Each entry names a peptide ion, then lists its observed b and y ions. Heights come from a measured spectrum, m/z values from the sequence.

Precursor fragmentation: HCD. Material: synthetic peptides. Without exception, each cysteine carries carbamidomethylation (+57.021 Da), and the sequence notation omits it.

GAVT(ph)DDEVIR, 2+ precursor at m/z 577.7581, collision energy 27
1026.450 13 <y8>
980.397 4 <b9>
927.382 90 <y7>
746.368 100 <y6>
639.202 5 <b6>
631.341 100 <y5>
549.247 14 <y9 2+>
524.175 11 <b5>
516.314 34 <y4>
513.729 69 <y8 2+>
387.271 28 <y3>
288.203 46 <y2>
228.134 71 <b3>
175.119 47 <y1>
129.066 18 <b2>

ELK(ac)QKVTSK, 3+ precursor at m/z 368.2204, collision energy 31
690.414 13 <y6>
562.356 23 <y5>
487.306 9 <y8 2+>
435.258 7 <b7 2+>
434.261 50 <y4>
430.764 77 <y7 2+>
413.239 42 <b3>
345.711 10 <y6 2+>
335.193 100 <y3>
281.682 9 <y5 2+>
234.145 66 <y2>
217.634 3 <y4 2+>
168.100 2 <y3 2+>
147.113 54 <y1>

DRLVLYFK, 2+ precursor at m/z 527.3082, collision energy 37
907.504 15 <b7>
760.435 94 <b6>
669.397 1 <y5>
597.372 100 <b5>
484.288 29 <b4>
469.795 7 <y7 2+>
457.245 8 <y3>
385.219 7 <b3>
294.181 43 <y2>
272.135 8 <b2>
147.113 60 <y1>

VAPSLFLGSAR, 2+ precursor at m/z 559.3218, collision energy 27
947.531 8 <y9>
850.478 5 <y8>
763.446 5 <y7>
650.362 10 <y6>
509.788 5 <y10 2+>
503.294 7 <y5>
474.269 100 <y9 2+>
390.210 9 <y4>
171.113 5 <b2>

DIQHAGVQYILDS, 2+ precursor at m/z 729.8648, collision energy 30
1238.653 7 <b11>
1125.569 47 <b10>
1102.553 1 <y10>
1012.485 100 <b9>
849.421 84 <b8>
721.363 29 <b7>
622.294 16 <b6>
610.308 2 <y5>
565.273 18 <b5>
563.288 5 <b10 2+>
506.746 47 <b9 2+>
494.236 13 <b4>
447.245 3 <y4>
425.214 35 <b8 2+>
361.185 3 <b7 2+>
357.177 2 <b3>
334.161 15 <y3>
229.118 45 <b2>
221.077 24 <y2>
106.050 4 <y1>